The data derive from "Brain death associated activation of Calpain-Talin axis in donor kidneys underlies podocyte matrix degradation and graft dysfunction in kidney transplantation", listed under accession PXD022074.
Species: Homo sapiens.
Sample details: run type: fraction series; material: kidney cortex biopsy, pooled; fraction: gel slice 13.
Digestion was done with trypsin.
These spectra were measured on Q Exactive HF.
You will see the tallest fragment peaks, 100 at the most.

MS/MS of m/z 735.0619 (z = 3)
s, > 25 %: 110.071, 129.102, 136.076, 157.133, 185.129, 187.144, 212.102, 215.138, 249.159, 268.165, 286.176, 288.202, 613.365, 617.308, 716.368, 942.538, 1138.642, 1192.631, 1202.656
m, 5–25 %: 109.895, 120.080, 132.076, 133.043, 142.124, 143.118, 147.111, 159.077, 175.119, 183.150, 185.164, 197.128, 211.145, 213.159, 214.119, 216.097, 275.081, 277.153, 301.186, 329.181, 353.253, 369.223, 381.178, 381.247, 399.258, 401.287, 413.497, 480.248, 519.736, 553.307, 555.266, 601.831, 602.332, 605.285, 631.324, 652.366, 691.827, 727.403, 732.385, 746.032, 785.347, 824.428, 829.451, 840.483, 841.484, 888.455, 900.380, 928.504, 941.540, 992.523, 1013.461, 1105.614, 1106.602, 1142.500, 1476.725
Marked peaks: 110.07 -> Imm-H; 129.10 -> y1-H2O; 133.04 -> Imm-C(cam); 136.08 -> Imm-Y; 147.11 -> y1; 157.13 -> a2; 183.15 -> int(PL-CO); 185.13 -> b2; 185.16 -> int(IV-CO); 187.14 -> int(IT-CO); 197.13 -> int(IT-H2O); 211.15 -> int(PL); 213.16 -> int(IV); 214.12 -> int(VN); 215.14 -> int(IT); 249.16 -> int(LY-CO); 268.17 -> b3-H2O; 275.08 -> int(NC[Carbamidomethyl]); 277.15 -> int(LY); 286.18 -> b3; 381.18 -> y3; 381.25 -> b4-H2O; 399.26 -> b4; 480.25 -> y4; 553.31 -> y9++; 601.83 -> y10++; 602.33 -> y10++ iso1; 617.31 -> y5; 716.37 -> y6; 829.45 -> y7; 841.48 -> b9; 992.52 -> y8; 1105.61 -> y9; 1202.66 -> y10; 1476.73 -> y12
Peptide call: AITIASAVNC[Carbamidomethyl]PLYIVHVM[Oxidation]SK
How sure: 99%
Could also be: none found
Mods: carbamidomethylation on C10 and oxidation on M18
Chemical formula: C98H163N25O28S2
Monoisotopic mass: 2202.1541 Da
Mass error: +4.4 ppm
Share of listed intensity explained: 65%
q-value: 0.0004
Protein match: Dihydropyrimidinase (DPYS, Q14117)
Position in protein: 233-252
Stretches of unproven order: A1-I2, A5-V8, M18-S19
Probable second peptide in the scan: TGGLEIDSDFGGFR/2 at m/z 735.85, with 159.08 -> b2; 175.12 -> y1; 216.10 -> b3; 329.18 -> b4; 900.38 -> y8; 1013.46 -> y9